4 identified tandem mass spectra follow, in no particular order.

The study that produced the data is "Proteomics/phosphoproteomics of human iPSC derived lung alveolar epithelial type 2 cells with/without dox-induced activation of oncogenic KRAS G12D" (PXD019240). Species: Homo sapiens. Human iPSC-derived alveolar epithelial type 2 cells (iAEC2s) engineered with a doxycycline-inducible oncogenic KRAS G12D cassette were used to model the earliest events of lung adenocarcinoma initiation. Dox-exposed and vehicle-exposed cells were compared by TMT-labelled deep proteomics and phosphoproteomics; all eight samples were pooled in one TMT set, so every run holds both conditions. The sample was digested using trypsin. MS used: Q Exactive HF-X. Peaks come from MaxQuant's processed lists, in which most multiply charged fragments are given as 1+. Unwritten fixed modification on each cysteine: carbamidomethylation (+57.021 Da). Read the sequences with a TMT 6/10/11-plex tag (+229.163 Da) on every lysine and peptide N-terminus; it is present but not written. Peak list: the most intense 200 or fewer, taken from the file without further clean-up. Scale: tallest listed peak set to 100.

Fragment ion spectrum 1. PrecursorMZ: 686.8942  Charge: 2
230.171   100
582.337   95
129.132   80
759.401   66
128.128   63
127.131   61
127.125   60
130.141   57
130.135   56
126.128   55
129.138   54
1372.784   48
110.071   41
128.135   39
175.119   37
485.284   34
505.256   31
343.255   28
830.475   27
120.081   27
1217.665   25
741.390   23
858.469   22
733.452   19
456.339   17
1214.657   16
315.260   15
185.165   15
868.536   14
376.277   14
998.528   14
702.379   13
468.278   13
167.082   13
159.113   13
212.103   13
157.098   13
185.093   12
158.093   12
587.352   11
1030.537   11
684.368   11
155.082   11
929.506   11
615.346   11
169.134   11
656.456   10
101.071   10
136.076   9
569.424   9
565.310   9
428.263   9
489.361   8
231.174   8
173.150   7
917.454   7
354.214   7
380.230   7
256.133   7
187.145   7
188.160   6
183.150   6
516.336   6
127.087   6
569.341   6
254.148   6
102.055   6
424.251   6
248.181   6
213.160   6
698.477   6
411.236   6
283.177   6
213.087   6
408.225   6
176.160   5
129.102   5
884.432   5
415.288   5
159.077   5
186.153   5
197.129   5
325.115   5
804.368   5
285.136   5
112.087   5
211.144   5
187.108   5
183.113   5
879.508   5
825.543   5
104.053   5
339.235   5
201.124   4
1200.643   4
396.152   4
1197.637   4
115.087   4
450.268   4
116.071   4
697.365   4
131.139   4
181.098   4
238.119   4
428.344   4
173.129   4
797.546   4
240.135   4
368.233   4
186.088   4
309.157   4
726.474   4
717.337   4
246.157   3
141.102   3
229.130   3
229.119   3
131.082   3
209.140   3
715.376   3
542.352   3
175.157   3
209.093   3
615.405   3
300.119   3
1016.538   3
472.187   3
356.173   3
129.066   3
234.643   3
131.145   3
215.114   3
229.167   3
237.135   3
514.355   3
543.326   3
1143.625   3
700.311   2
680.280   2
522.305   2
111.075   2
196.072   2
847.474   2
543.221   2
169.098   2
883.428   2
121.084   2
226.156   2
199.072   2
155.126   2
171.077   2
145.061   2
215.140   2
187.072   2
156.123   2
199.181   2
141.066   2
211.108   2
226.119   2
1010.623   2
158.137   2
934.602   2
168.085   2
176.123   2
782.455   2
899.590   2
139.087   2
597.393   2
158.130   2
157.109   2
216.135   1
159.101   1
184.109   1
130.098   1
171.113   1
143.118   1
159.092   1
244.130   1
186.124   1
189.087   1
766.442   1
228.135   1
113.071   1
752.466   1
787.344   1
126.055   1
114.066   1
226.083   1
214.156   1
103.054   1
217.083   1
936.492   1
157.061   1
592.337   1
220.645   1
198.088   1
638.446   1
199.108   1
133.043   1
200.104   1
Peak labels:
y1 +R: 175.119
y2 +A: 246.157
y4 +MQ: 505.256
y6 +PD: 717.337
y7 +S: 804.368
y8 +L: 917.454
y9 +I: 1030.537
b1 +L: 343.255
b2 +I: 456.339
b3 +L: 569.424
b4 +S: 656.456
b6 +PD: 868.536
y1-H2O: 157.109
y1-NH3: 158.093
y2-NH3: 229.130
y6-NH3: 700.311
y7-NH3: 787.344
b4-H2O: 638.446
a1: 315.260
a2: 428.344
prec: 1372.784
Q immonium: 101.071
M immonium: 104.053
R-NH3 immonium: 112.087
tag ion: 230.171
tag reporter: 126.128
tag reporter: 127.125
tag reporter: 127.131
tag reporter: 128.128
tag reporter: 128.135
tag reporter: 129.132
tag reporter: 129.138
tag reporter: 130.135
tag reporter: 130.141
tag reporter: 131.139
tag reporter: 131.145
y1 13C: 176.123
tag ion 13C: 231.174
Suggested sequence: LILSPDMQAR (0.99)
PTMs: only the fixed ones | Molecular formula: C57[13C]4H106N15[15N]O17S | Protein: Helicase SRCAP (SRCAP, Q6ZRS2) | Taxon: Homo sapiens | Order not fixed by the main ion series: P5-D6, M7-Q8

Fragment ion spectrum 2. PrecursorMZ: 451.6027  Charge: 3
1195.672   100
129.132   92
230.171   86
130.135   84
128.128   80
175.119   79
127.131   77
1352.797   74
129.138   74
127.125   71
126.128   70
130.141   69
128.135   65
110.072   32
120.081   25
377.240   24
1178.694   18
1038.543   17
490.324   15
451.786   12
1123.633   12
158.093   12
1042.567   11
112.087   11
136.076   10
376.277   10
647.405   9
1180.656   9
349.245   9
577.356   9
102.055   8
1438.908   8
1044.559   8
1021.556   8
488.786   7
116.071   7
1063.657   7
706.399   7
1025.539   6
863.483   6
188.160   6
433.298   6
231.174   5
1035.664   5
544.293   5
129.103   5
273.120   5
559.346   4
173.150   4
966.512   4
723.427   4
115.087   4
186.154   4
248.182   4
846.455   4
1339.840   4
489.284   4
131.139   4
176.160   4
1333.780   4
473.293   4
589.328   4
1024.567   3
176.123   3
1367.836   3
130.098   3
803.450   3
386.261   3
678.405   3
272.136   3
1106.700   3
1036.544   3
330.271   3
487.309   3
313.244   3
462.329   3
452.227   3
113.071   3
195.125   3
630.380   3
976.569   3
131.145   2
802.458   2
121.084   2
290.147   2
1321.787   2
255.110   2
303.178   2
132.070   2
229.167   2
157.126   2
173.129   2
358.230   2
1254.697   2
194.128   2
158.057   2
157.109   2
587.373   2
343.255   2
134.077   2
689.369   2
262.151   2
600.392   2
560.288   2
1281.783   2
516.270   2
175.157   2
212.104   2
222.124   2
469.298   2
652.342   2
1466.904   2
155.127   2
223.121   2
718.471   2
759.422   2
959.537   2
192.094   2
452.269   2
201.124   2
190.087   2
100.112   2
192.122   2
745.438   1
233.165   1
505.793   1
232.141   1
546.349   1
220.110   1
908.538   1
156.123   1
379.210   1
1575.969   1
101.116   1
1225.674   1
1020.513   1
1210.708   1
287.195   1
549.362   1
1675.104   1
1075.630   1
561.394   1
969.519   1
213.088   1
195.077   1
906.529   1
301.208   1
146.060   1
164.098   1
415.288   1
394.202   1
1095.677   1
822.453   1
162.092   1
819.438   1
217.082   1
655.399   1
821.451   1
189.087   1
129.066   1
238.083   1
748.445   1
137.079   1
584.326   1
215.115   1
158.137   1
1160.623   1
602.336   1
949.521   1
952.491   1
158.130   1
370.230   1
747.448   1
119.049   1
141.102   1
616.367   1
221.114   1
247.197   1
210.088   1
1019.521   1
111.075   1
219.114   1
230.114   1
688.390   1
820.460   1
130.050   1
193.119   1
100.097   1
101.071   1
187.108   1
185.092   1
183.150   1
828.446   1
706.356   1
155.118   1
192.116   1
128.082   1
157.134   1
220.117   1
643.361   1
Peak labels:
y1 +R: 175.119
y2 +D: 290.147
y3 +K: 647.405
y5 +SE: 863.483
y6 +L: 976.569
y6^2+: 488.786
b1 +F: 377.240
b2 +L: 490.324
b3 +S: 577.356
b4 +E: 706.399
b5 +K: 1063.657
b6 +D: 1178.694
y1-H2O: 157.109
y1-NH3: 158.093
y2-H2O: 272.136
y2-NH3: 273.120
y3-NH3: 630.380
y4-NH3: 759.422
y5-NH3: 846.455
y6-NH3: 959.537
b3-H2O: 559.346
b4-H2O: 688.390
a1: 349.245
a2: 462.329
a3: 549.362
a4: 678.405
a5: 1035.664
prec: 1352.797
internal EKD-H2O: 584.326
internal EKD: 602.336
internal SEKD: 689.369
E immonium: 102.055
R-NH3 immonium: 112.087
F immonium: 120.081
tag ion: 230.171
tag reporter: 126.128
tag reporter: 127.125
tag reporter: 127.131
tag reporter: 128.128
tag reporter: 128.135
tag reporter: 129.132
tag reporter: 129.138
tag reporter: 130.135
tag reporter: 130.141
tag reporter: 131.139
tag reporter: 131.145
F immonium 13C: 121.084
y1 13C: 176.123
tag ion 13C: 231.174
y6^2+ 13C: 489.284
Suggested sequence: FLSEKDR (0.99)
PTMs: only the fixed ones | Molecular formula: C55[13C]8H103N13[15N]2O17 | Protein: UDP-glucuronic acid decarboxylase 1 (UXS1, Q8NBZ7) | Taxon: Homo sapiens | Order not fixed by the main ion series: none

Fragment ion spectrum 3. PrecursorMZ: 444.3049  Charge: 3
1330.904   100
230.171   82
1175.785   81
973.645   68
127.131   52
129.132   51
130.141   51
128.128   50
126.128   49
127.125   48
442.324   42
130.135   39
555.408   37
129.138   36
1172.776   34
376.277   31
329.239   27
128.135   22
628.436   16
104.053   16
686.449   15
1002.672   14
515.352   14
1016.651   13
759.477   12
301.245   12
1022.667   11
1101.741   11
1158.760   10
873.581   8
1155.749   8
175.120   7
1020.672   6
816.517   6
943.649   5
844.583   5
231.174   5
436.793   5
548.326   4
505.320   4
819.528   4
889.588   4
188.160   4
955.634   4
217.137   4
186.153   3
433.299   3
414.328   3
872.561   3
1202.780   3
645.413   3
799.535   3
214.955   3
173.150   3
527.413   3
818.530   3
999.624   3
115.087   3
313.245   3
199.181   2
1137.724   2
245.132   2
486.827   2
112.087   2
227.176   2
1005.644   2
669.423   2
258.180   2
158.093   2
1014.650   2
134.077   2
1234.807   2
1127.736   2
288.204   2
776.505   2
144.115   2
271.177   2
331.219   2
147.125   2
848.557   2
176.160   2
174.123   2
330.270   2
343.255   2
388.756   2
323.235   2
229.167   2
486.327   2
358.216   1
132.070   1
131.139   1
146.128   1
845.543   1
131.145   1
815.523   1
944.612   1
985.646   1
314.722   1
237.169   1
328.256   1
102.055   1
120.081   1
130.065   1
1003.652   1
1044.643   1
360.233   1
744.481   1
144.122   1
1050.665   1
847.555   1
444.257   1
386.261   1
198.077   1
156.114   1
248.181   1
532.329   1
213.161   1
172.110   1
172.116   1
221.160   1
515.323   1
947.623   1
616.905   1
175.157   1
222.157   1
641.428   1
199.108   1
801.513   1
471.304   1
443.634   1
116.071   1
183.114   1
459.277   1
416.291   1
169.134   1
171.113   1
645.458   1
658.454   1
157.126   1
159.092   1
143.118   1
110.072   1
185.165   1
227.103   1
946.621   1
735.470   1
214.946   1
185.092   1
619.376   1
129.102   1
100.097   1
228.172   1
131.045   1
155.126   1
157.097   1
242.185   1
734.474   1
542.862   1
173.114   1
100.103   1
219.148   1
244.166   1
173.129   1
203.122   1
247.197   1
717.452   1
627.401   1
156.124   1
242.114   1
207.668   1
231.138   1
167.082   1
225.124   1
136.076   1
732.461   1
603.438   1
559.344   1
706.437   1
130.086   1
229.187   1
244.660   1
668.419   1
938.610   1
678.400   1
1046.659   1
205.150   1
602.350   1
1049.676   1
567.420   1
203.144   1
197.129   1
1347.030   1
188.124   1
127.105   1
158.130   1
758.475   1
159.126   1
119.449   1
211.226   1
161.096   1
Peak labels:
y1 +K: 376.277
y3 +LR: 645.458
y3^2+: 323.235
y4 +M: 776.505
y4^2+: 388.756
y5 +L: 889.588
y6 +L: 1002.672
b1 +V: 329.239
b2 +L: 442.324
b3 +L: 555.408
b4 +M: 686.449
b5 +L: 799.535
b6 +R: 955.634
y2-NH3: 515.352
y2-NH3^2+: 258.180
y3-NH3: 628.436
y3-NH3^2+: 314.722
y4-NH3: 759.477
y5-NH3: 872.561
y6-NH3: 985.646
b6-NH3: 938.610
a1: 301.245
a2: 414.328
a3: 527.413
a4: 658.454
prec: 1330.904
internal LLM: 358.216
internal LLML: 471.304
M immonium: 104.053
R-NH3 immonium: 112.087
tag ion: 230.171
tag reporter: 126.128
tag reporter: 127.125
tag reporter: 127.131
tag reporter: 128.128
tag reporter: 128.135
tag reporter: 129.132
tag reporter: 129.138
tag reporter: 130.135
tag reporter: 130.141
tag reporter: 131.139
tag reporter: 131.145
tag ion 13C: 231.174
Suggested sequence: VLLMLRK (0.99)
PTMs: only the fixed ones | Molecular formula: C56[13C]8H117N13[15N]2O12S | Protein: Beta-catenin-interacting protein 1 (CTNNBIP1, Q9NSA3) | Taxon: Homo sapiens | Order not fixed by the main ion series: none

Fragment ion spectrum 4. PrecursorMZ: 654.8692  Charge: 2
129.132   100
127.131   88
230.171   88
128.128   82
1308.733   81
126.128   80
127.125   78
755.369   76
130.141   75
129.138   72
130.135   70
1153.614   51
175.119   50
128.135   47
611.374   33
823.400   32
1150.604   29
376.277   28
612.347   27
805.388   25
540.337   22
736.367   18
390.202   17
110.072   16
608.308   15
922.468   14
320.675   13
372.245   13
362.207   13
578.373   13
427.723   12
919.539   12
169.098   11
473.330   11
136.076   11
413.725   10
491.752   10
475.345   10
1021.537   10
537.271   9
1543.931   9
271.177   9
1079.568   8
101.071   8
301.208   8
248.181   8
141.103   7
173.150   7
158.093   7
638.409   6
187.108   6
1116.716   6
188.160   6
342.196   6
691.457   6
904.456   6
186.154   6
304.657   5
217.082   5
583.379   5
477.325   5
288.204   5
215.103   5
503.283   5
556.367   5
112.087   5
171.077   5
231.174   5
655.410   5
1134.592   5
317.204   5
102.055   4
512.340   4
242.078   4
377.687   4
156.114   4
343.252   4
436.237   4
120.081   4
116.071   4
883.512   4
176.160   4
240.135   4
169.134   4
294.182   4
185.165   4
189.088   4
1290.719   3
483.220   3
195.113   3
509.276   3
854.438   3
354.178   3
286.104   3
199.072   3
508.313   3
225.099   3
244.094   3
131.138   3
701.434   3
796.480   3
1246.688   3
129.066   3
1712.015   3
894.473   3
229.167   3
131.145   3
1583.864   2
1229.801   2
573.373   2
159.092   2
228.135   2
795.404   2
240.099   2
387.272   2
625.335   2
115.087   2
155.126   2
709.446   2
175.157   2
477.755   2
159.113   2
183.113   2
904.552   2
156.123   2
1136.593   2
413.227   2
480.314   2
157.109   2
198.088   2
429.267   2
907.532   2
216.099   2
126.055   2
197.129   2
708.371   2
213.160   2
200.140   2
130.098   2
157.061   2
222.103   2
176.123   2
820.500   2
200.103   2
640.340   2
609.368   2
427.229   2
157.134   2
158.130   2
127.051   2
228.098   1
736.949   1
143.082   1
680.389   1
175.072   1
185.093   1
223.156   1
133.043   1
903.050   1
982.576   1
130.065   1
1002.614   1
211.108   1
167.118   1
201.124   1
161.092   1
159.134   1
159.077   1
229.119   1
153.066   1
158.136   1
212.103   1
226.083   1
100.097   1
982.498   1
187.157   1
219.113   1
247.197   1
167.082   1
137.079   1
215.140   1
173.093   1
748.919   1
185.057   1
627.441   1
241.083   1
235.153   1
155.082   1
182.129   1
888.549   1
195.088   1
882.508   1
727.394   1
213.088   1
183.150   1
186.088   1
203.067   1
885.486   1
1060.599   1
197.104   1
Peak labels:
y1 +R: 175.119
y2 +L: 288.204
y3 +V: 387.272
y5 +SV: 573.373
y6 +Q: 701.434
y8 +FA: 919.539
b1 +C: 390.202
b2 +F: 537.271
b3 +A: 608.308
b4 +Q: 736.367
b5 +S: 823.400
b6 +V: 922.468
b7 +V: 1021.537
y1-H2O: 157.109
y1-NH3: 158.093
y2-NH3: 271.177
b5-H2O: 805.388
b6-H2O: 904.456
a1: 362.207
a2: 509.276
a4: 708.371
a5: 795.404
a6: 894.473
prec: 1308.733
Q immonium: 101.071
R-NH3 immonium: 112.087
F immonium: 120.081
C(cam) immonium: 133.043
tag ion: 230.171
tag reporter: 126.128
tag reporter: 127.125
tag reporter: 127.131
tag reporter: 128.128
tag reporter: 128.135
tag reporter: 129.132
tag reporter: 129.138
tag reporter: 130.135
tag reporter: 130.141
tag reporter: 131.138
tag reporter: 131.145
y1 13C: 176.123
tag ion 13C: 231.174
Suggested sequence: CFAQSVVLR (0.99)
PTMs: only the fixed ones | Molecular formula: C55[13C]4H98N15[15N]O15S | Protein: Protein misato homolog 1 (MSTO1, Q9BUK6) | Taxon: Homo sapiens | Order not fixed by the main ion series: none